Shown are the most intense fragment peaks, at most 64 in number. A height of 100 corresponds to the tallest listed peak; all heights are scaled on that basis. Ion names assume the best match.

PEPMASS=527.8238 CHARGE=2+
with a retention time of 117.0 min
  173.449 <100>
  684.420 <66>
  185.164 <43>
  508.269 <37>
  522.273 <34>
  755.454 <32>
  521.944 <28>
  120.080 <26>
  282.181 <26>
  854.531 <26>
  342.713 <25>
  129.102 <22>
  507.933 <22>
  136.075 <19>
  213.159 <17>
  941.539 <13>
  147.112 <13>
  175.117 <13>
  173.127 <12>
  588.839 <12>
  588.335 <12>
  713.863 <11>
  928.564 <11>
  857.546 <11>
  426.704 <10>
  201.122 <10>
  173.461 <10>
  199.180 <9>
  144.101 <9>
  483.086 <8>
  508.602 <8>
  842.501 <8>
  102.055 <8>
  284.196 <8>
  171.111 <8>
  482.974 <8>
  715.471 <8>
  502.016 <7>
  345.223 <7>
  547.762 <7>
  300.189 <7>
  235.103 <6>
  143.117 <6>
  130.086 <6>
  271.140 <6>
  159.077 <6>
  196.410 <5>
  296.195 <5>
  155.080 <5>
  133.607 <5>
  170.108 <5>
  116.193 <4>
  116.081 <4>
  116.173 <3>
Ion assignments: y1 = 175.12, y5 = 684.42, y5²⁺ = 342.71, y6 = 755.45, y7 = 854.53, y8 = 941.54, b2 = 201.12, b3 = 300.19, b3-H2O = 282.18, a2 = 173.13
Assignment: LSVAPLWLR, 0.98
Formula: C51H83N13O11
Calculated mass: 1053.6335 Da
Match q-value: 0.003
Order not shown by the fragments: P5-L8

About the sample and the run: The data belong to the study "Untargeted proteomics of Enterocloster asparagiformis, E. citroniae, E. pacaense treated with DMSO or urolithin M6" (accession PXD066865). Sample conditions: material: cell lysate; treatment: vehicle (DMSO); time: 4 h. The protein sample was treated with trypsin for digestion. Instrument = Orbitrap Fusion.